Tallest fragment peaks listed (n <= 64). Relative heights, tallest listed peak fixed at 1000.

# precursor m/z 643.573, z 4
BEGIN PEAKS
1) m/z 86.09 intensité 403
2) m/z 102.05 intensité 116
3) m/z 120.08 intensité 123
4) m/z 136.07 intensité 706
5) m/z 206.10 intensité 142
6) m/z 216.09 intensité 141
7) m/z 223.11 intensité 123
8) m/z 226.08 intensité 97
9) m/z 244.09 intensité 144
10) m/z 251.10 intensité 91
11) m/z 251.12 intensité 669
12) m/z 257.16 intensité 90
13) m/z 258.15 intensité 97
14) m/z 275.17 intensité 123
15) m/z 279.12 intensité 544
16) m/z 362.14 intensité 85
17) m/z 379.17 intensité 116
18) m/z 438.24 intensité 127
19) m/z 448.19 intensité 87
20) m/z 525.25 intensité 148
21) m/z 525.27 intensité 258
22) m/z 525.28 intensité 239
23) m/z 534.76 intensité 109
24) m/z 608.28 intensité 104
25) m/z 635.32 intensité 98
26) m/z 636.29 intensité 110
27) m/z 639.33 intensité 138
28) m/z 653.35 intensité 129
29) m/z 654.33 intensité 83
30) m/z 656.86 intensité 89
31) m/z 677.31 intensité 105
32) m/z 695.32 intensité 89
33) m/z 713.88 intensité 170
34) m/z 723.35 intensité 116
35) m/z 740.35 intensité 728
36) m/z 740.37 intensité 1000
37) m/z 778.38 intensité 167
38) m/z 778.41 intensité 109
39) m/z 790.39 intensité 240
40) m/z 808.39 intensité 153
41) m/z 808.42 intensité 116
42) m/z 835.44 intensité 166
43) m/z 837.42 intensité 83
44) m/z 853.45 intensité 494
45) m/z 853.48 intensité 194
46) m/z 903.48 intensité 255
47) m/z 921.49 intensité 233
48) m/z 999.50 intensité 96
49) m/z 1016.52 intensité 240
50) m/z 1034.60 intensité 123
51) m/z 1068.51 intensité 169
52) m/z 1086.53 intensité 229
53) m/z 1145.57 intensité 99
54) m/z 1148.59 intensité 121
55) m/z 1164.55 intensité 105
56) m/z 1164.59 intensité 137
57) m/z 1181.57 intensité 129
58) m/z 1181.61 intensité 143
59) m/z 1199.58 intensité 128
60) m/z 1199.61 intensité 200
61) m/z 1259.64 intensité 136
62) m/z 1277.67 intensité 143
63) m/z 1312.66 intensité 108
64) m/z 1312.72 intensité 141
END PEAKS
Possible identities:
* MFLGDNAHLSIINEYLSQSYQK: good, 90%
Cleavages seen: 10 of 21
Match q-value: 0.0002
Protein: Ras GTPase-activating-like protein IQGAP1 (IQGAP1, P46940)
Identified fragments: 275.17 is y2 | 438.24 is y3 | 525.27 is y4 | 740.35 is y6 | 853.45 is y7 | 1016.52 is y8 | 1145.57 is y9 | 279.12 is b2 | 1199.58 is b11 | 1312.66 is b12 | 778.38 is b14^2 | 635.32 is y5-H2O | 636.29 is y5-NH3 | 835.44 is y7-H2O | 999.50 is y8-NH3 | 1068.51 is b10-H2O | 1181.57 is b11-H2O | 251.12 is a2 | 223.11 is internal SY-CO | 251.10 is internal SY | 379.17 is internal QSY | 86.09 is imm L/I | 102.05 is imm E | 136.07 is imm Y

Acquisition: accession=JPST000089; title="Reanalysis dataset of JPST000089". Sample origin: Homo sapiens. Peptides were identified with three search engines combined by a search-engine-independent score at 1% false discovery rate. Runs appear to be repeated analyses of one cell line without experimental groups. Experimental condition: strain: TIG-120; material: dermal fibroblast cells. Peptides were produced with trypsin as the protease. Instrument of acquisition: TripleTOF 5600.